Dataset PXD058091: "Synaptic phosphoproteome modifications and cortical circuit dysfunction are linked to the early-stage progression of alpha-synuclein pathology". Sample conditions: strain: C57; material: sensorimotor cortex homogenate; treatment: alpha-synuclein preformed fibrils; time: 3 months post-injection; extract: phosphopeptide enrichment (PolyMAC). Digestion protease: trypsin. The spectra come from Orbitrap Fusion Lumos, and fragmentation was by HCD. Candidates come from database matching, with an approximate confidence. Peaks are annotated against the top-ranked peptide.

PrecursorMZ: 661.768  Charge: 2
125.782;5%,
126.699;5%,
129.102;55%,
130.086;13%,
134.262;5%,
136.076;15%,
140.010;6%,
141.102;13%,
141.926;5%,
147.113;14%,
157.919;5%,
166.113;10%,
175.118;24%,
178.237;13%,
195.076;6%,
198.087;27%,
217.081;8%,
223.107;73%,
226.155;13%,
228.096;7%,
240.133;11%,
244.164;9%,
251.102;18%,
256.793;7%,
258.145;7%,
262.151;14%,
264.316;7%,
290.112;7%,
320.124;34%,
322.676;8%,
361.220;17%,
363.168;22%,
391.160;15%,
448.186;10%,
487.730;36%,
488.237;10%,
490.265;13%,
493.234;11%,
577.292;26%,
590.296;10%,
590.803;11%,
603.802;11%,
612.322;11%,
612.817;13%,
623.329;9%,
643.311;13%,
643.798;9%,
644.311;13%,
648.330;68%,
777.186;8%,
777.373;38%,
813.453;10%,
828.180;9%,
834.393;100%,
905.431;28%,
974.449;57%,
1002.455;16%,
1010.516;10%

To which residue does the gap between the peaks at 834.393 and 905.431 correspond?
Between the peaks lies a gap of 71.038, matching alanine (A), for which the residue mass is 71.037.

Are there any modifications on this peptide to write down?
Yes, it is modified: phosphorylation on S3.

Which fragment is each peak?
y1 +R at 175.118; y2 +S at 262.151; y3 +V at 361.220; y4 +E at 490.265; y5 +S at 577.292; y6 +A at 648.330; y7 +E at 777.373; y8 +G at 834.393; y9 +A at 905.431; b2 +SY at 251.102; y10-H3PO4 at 974.449; y10-H3PO4^2+ at 487.730; b3-H3PO4 at 320.124; b4-H3PO4 at 391.160; b5-H3PO4 at 448.186; a2 at 223.107; internal SE at 217.081; imm. Y at 136.076

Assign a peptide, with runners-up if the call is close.
  SYS(+79.97)AGEASEVSR: 99%

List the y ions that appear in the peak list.
y1, y2, y3, y4, y5, y6, y7, y8 and y9.

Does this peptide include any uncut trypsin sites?
Missed cleavages: none.

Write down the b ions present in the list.
b2.

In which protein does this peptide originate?
E3 ubiquitin-protein ligase HECW1 (Hecw1, Q8K4P8), residues 1071 to 1082.